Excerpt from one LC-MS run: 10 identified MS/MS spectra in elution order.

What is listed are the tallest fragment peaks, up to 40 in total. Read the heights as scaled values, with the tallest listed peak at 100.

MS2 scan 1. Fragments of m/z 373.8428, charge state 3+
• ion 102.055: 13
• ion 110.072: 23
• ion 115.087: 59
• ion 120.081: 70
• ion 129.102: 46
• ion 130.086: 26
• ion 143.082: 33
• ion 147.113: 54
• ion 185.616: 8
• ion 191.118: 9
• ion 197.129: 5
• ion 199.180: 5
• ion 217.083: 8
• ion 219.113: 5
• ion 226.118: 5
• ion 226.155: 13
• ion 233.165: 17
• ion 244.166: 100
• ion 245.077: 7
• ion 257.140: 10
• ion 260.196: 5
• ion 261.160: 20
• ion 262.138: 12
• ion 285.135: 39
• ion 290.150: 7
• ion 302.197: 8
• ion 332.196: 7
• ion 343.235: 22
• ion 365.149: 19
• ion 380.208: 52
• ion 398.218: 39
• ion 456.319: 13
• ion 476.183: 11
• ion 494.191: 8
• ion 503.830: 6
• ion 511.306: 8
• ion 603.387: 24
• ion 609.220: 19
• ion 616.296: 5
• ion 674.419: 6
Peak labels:
147.113 → y1 +K
262.138 → y2 +D
365.149 → y3 +C
494.191 → y4 +E
609.220 → y5 +D
285.135 → b2 +HF
398.218 → b3 +I
511.306 → b4 +L
129.102 → y1-18
130.086 → y1-17
476.183 → y4-18
380.208 → b3-18
257.140 → a2
217.083 → int(DE-28)
233.165 → int(FI-28)
245.077 → int(DE)
261.160 → int(FI)
102.055 → immonium E
110.072 → immonium H
120.081 → immonium F
Sequence: HFILDECDK - firm
Elemental formula: C49H74N12O16S
Calculated monoisotopic mass: 1118.5066 Da
Explained intensity: 59%
Cleavages seen: 7 of 8
Source protein: Spliceosome RNA helicase Ddx39b (Ddx39b, Q9Z1N5)
Protein's organism: Mus musculus
Probable co-eluting peptide: AAFLVPK [z=2] - b2 143.082, y2 244.166, b3 290.150, y3 343.235, y4 456.319, y5 603.387, y6 674.419

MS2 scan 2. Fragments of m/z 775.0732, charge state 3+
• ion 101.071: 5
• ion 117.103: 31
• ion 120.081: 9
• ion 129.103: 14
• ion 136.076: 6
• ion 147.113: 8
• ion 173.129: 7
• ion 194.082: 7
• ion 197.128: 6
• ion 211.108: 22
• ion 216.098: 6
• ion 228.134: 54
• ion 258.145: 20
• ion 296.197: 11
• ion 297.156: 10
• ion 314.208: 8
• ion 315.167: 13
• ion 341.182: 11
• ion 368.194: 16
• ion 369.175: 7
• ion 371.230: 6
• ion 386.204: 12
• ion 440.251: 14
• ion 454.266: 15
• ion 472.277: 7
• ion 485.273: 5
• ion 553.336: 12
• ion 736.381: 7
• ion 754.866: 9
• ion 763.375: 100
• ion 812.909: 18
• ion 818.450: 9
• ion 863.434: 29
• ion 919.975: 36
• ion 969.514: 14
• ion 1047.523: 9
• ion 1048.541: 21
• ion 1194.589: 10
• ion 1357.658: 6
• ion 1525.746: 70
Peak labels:
147.113 → y1 +K
818.450 → y7
1047.523 → y9 +ND
1194.589 → y10 +F
1357.658 → y11 +Y
1525.746 → y13 +PA
763.375 → y13^2+
812.909 → y14^2+ +V
863.434 → y15^2+ +T
919.975 → y16^2+ +I
969.514 → y17^2+ +V
1048.541 → y19^2+ +SA
228.134 → b2 +VQ
315.167 → b3 +S
386.204 → b4 +A
485.273 → b5 +V
129.103 → y1-18
754.866 → y13-17^2+
211.108 → b2-17
297.156 → b3-18
368.194 → b4-18
369.175 → b4-17
197.128 → int(VP)
216.098 → int(QS)
258.145 → int(SAV)
296.197 → int(VIT-18)
314.208 → int(VIT)
371.230 → int(SAVI)
101.071 → immonium Q
120.081 → immonium F
136.076 → immonium Y
Sequence: VQSAVITVPAYFNDSQRQATK - firm
Elemental formula: C102H163N29O33
Calculated monoisotopic mass: 2322.1968 Da
Explained intensity: 84%
Cleavages seen: 12 of 20

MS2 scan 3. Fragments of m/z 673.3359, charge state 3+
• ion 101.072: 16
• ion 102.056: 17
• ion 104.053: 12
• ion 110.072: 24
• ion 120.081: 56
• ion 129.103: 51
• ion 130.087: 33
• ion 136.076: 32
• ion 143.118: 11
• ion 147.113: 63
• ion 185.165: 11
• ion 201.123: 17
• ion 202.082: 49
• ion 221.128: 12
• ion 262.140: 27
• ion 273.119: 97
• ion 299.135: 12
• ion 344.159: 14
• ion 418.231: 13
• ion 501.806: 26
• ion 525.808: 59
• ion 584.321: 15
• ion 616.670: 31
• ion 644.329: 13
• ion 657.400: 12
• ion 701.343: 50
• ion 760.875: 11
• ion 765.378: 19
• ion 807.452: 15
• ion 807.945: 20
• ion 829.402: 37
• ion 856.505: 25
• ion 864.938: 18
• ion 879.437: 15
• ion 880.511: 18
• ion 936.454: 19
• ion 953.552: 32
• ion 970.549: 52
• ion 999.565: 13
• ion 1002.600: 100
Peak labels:
147.113 → y1 +K
262.140 → y2 +D
418.231 → y4 +GV
701.343 → b12^2+
765.378 → b13^2+ +Q
829.402 → b15^2+ +AG
936.454 → b17^2+ +VD
129.103 → y1-18
130.087 → y1-17
644.329 → b6-17
101.072 → immonium Q
104.053 → immonium M
120.081 → immonium F
Sequence: RSRGFGFVTFMDQAGVDK - good
Elemental formula: C89H136N26O26S
Calculated monoisotopic mass: 2016.9840 Da
Explained intensity: 35%
Cleavages seen: 6 of 17
Source protein: RNA-binding protein Musashi homolog 1 (Msi1, Q61474)
Protein's organism: Mus musculus

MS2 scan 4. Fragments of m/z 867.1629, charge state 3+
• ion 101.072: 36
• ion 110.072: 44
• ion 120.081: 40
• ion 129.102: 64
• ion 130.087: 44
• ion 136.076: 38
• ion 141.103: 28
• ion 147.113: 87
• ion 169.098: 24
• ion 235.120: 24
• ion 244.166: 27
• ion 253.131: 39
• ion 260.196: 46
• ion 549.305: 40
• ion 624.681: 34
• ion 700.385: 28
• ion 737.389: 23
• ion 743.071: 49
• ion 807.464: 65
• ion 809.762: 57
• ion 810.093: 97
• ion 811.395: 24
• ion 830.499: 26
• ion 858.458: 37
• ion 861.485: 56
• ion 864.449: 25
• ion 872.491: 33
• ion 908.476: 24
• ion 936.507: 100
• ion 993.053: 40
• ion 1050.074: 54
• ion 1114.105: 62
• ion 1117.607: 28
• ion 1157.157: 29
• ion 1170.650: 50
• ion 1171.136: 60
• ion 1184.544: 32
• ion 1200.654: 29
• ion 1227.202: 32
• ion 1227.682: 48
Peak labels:
147.113 → y1 +K
260.196 → y2 +L
807.464 → b15^2+
936.507 → b17^2+ +EE
993.053 → b18^2+ +L
1050.074 → b19^2+ +N
1114.105 → b20^2+ +Q
1170.650 → b21^2+ +L
1227.202 → b22^2+ +L
129.102 → y1-18
130.087 → y1-17
861.485 → prec-17^3+
101.072 → immonium Q
110.072 → immonium H
Sequence: GRVTPRHILLAVANDEELNQLLK - good
Elemental formula: C114H195N35O34
Calculated monoisotopic mass: 2598.4606 Da
Explained intensity: 45%
Cleavages seen: 7 of 22
Source protein: Core histone macro-H2A.1 (Macroh2a1, Q9QZQ8)
Protein's organism: Mus musculus

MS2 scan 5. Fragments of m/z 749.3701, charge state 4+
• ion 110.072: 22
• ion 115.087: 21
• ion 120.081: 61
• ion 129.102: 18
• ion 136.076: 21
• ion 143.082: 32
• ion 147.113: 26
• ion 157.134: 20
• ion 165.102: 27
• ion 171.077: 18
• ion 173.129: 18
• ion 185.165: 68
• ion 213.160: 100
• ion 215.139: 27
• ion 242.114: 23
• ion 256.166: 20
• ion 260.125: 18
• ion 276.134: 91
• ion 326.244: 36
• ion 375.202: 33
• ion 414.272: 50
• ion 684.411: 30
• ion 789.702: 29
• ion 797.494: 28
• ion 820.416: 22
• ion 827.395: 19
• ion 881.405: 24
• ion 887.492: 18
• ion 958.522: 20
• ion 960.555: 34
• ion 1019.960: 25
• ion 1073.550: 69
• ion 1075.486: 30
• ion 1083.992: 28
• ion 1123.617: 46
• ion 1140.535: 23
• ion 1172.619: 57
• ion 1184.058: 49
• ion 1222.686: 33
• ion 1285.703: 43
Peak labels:
147.113 → y1 +K
820.416 → y6
881.405 → y14^2+
1019.960 → y16^2+ +NY
1083.992 → y17^2+ +Q
1140.535 → y18^2+ +I
1184.058 → y19^2+ +S
789.702 → y19^3+
827.395 → y20^3+ +L
143.082 → b2 +AA
256.166 → b3 +L
129.102 → y1-18
1075.486 → y17-17^2+
115.087 → a2
242.114 → int(TSA-18)
260.125 → int(TSA)
110.072 → immonium H
136.076 → immonium Y
Sequence: AALTSALSIQNYHLECTETQAWMREK - good
Elemental formula: C129H204N36O42S2
Calculated monoisotopic mass: 2993.4375 Da
Explained intensity: 33%
Cleavages seen: 10 of 25
Source protein: Spectrin beta chain (Sptbn2, Q68FG2)
Protein's organism: Mus musculus

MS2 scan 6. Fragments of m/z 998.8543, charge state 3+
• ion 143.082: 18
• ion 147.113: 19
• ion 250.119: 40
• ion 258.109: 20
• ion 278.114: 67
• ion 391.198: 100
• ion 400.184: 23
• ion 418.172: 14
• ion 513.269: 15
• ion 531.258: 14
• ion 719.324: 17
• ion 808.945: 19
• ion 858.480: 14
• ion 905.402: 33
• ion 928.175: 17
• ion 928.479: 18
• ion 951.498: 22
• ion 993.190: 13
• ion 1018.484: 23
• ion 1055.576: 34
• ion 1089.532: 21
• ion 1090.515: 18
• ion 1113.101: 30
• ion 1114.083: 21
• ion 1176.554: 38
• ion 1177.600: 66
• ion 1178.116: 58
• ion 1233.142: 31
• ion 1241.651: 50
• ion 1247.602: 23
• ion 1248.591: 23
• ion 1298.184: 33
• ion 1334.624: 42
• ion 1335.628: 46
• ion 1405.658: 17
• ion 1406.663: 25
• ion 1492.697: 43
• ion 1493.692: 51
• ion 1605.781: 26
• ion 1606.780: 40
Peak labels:
147.113 → y1 +K
808.945 → y15^2+
858.480 → y16^2+ +V
1055.576 → y20^2+
1113.101 → y21^2+ +D
1177.600 → y22^2+ +E
1241.651 → y23^2+ +Q
1298.184 → y24^2+ +L
143.082 → b2 +AA
400.184 → b5 +AGE
513.269 → b6 +L
1233.142 → y23-17^2+
951.498 → b19-17^2+
993.190 → prec-17^3+
258.109 → int(AGE)
Sequence: AAAGELQEDSGLHVLARLSEIDVSTEGVK - good
Elemental formula: C127H212N36O47
Calculated monoisotopic mass: 2993.5306 Da
Explained intensity: 33%
Cleavages seen: 9 of 28
Source protein: EF hand domain containing 2 (Efhd2, Q8C845)
Protein's organism: Mus musculus

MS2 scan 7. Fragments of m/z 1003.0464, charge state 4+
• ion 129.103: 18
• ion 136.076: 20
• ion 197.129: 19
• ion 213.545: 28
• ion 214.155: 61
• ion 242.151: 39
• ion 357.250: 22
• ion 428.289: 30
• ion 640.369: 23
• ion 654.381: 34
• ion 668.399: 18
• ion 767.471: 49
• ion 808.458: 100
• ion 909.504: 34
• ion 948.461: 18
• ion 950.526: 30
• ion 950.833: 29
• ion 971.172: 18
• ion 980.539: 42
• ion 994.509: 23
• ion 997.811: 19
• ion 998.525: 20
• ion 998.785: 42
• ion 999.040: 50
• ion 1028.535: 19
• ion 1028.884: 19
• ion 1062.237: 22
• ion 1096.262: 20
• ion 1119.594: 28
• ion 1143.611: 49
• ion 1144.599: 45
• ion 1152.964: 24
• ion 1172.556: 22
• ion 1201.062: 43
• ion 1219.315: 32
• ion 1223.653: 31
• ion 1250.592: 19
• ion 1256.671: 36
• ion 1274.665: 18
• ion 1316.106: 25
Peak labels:
357.250 → y3 +PLK
428.289 → y4 +A
640.369 → y6 +PD
808.458 → y8 +PA
909.504 → y9 +T
980.539 → y10 +A
1143.611 → y11 +Y
1256.671 → y12 +L
242.151 → b2 +QI
654.381 → b6
129.103 → y1-18
214.155 → a2
998.785 → prec-17^4+
136.076 → immonium Y
999.040 → prec-17^4+ iso1
Sequence: QILEAVAYLHENGIVHRDLKPENLLYATPAPDAPLK - good
Elemental formula: C183H290N48O53
Calculated monoisotopic mass: 4008.1473 Da
Explained intensity: 49%
Cleavages seen: 10 of 35
Source protein: Calcium/calmodulin-dependent protein kinase type IV (Camk4, P08414)
Protein's organism: Mus musculus

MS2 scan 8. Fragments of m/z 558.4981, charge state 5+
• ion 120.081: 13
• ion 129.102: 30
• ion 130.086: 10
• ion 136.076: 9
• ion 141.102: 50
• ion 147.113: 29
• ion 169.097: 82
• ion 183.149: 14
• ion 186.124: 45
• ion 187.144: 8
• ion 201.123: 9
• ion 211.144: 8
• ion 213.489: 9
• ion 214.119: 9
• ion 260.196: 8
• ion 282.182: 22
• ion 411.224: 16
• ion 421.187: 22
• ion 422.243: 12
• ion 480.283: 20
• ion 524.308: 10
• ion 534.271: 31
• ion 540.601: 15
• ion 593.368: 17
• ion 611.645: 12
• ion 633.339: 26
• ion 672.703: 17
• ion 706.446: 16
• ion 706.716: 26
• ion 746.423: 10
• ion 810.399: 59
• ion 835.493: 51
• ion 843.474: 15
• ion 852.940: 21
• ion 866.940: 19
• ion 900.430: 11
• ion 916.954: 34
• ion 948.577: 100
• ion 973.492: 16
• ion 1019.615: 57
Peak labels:
147.113 → y1 +K
421.187 → y4 +CGN
534.271 → y5 +L
633.339 → y6 +V
746.423 → y7 +I
843.474 → y8 +P
422.243 → y8^2+
214.119 → b2 +NV
916.954 → b15^2+
973.492 → b16^2+ +I
129.102 → y1-18
130.086 → y1-17
186.124 → a2
Sequence: NVPNWHRDLVRVCENIPIVLCGNK - good
Elemental formula: C122H198N38O33S2
Calculated monoisotopic mass: 2787.4425 Da
Explained intensity: 29%
Cleavages seen: 8 of 23

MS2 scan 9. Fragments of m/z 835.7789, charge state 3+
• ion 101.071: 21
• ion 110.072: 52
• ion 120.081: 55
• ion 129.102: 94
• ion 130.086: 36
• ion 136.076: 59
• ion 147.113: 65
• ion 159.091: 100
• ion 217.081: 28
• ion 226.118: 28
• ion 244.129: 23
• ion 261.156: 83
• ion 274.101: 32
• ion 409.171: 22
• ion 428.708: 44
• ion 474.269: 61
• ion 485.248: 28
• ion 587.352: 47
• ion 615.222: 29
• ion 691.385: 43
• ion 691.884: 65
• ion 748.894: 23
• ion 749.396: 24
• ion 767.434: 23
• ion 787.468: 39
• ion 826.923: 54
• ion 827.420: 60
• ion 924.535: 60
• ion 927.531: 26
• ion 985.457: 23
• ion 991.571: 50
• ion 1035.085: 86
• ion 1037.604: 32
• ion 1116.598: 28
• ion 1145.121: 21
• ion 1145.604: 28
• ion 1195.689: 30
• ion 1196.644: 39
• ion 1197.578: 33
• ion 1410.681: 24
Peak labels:
147.113 → y1 +K
927.531 → y16^2+
991.571 → y18^2+ +GA
1035.085 → y19^2+ +S
1116.598 → y20^2+ +Y
1145.121 → y21^2+ +G
217.081 → b2 +TD
274.101 → b3 +G
129.102 → y1-18
130.086 → y1-17
1195.689 → y10-18
1196.644 → y10-17
101.071 → immonium Q
136.076 → immonium Y
Sequence: TDGYSGADISIIVRDALMQPVRK - good
Elemental formula: C108H181N31O35S
Calculated monoisotopic mass: 2504.3057 Da
Explained intensity: 36%
Cleavages seen: 6 of 22
Source protein: Vacuolar protein sorting-associated protein 4B (Vps4b, P46467)
Protein's organism: Mus musculus

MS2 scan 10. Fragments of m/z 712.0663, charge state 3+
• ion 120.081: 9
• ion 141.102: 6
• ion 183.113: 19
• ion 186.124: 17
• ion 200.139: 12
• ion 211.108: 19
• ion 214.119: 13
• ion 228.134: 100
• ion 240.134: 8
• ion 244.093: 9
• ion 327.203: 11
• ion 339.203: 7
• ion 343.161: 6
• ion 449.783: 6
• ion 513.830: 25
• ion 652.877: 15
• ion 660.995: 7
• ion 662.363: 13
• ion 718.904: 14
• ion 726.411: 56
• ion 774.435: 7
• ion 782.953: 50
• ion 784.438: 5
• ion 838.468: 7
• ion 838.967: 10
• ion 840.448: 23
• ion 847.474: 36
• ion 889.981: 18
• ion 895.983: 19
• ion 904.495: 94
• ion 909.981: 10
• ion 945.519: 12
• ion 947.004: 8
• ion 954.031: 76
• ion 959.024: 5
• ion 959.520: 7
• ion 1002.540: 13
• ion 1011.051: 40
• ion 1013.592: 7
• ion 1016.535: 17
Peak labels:
513.830 → y8^2+
652.877 → y10^2+ +YD
726.411 → y11^2+ +F
782.953 → y12^2+ +I
847.474 → y13^2+ +E
904.495 → y14^2+ +N
954.031 → y15^2+ +V
1011.051 → y16^2+ +N
228.134 → b2 +IN
327.203 → b3 +V
774.435 → y12-17^2+
838.468 → y13-18^2+
838.967 → y13-17^2+
895.983 → y14-17^2+
945.519 → y15-17^2+
1002.540 → y16-17^2+
211.108 → b2-17
200.139 → a2
186.124 → int(NV-28)
214.119 → int(NV)
244.093 → int(NE)
343.161 → int(VNE)
120.081 → immonium F
Sequence: INVNEIFYDLVRQINRK - firm
Elemental formula: C96H156N28O27
Calculated monoisotopic mass: 2133.1695 Da
Explained intensity: 78%
Cleavages seen: 8 of 16

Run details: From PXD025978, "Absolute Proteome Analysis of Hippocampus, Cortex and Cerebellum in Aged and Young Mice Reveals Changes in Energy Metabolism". Sample: Mus musculus. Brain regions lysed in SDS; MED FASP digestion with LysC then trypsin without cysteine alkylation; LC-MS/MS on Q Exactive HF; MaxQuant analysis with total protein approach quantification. The sample: strain: C57BL/10J; extract: SDS lysate, MED FASP LysC and trypsin digest. The sample was digested using trypsin. Fragmentation was carried out by HCD, with Q Exactive HF as the instrument.